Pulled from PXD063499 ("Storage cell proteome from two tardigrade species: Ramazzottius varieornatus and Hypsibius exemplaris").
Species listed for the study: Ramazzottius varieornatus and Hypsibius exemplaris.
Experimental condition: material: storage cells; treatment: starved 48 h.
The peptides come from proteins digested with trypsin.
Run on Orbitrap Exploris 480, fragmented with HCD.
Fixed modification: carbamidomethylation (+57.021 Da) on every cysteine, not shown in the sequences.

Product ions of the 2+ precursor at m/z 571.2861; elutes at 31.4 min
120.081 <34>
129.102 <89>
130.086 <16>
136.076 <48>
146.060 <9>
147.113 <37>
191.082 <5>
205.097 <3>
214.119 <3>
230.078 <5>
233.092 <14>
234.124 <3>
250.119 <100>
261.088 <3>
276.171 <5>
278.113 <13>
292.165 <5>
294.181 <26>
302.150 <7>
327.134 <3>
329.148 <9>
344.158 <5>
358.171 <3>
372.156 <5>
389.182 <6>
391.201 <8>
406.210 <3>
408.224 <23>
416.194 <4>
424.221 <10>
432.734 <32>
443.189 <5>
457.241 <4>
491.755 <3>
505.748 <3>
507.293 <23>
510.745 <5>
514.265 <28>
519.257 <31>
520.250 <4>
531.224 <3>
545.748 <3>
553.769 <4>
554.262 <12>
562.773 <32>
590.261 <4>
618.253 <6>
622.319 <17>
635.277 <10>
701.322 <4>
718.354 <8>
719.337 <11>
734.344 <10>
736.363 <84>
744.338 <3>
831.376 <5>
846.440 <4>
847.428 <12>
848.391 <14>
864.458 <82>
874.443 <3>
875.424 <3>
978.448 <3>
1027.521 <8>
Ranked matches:
1) NYKNDVNFK, 99%
PTMs: none | Elemental formula: C51H76N14O16 | Calculated mass: 1140.5564 Da | Mass error: +1.1 ppm | Share of listed intensity explained: 85% | Species: Ramazzottius varieornatus | Neutral mass: 1140.558 Da | Residues whose order the peaks leave open: none
Peak identities: 120.081: F immonium, 129.102: y(1)-H2O, 130.086: y(1)-NH3, 136.076: Y immonium, 147.113: y(1), 214.119: internal VN, 230.078: internal ND, 250.119: a(2), 261.088: b(2)-NH3, 276.171: y(2)-H2O, 278.113: b(2), 292.165: internal YK, 294.181: y(2), 329.148: internal NDV, 358.171: internal KND, 389.182: b(3)-NH3, 391.201: y(3)-NH3, 406.210: b(3), 408.224: y(3), 424.221: y(7)-NH3++, 432.734: y(7)++, 443.189: internal NDVN, 457.241: internal KNDV, 505.748: y(8)-NH3++, 507.293: y(4), 514.265: y(8)++, 520.250: b(4), 562.773: parent-NH3++, 618.253: b(5)-NH3, 622.319: y(5), 635.277: b(5), 718.354: y(6)-H2O, 719.337: y(6)-NH3, 734.344: b(6), 736.363: y(6), 846.440: y(7)-H2O, 847.428: y(7)-NH3, 848.391: b(7), 864.458: y(7), 1027.521: y(8)